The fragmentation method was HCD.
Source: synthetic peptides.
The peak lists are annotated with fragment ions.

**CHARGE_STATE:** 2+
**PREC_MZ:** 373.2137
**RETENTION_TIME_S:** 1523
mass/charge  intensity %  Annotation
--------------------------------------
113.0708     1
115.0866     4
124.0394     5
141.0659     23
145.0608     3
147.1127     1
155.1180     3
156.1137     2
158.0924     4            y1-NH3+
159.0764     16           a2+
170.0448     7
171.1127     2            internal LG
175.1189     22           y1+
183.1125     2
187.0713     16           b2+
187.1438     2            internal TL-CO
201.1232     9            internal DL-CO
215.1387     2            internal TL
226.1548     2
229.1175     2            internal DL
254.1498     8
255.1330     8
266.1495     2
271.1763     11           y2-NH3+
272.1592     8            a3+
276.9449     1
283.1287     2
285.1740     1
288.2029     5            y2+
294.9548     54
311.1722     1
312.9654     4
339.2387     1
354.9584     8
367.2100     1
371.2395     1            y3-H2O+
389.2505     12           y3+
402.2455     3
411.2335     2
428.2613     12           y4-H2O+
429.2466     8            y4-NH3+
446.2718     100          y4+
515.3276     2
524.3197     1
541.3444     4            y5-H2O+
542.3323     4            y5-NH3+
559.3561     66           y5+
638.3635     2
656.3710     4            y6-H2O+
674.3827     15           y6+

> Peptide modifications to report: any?
No, none to report.

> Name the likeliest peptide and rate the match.
ADLGTLR, 0.99

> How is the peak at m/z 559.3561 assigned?
m/z 559.3561 is due to y5+, that is, the last 5 residues (LGTLR), charge 1+.

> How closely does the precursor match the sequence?
Error -0.2 ppm vs. calculated m/z 373.2138.

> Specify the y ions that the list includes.
y1, y2, y3, y4, y5 and y6.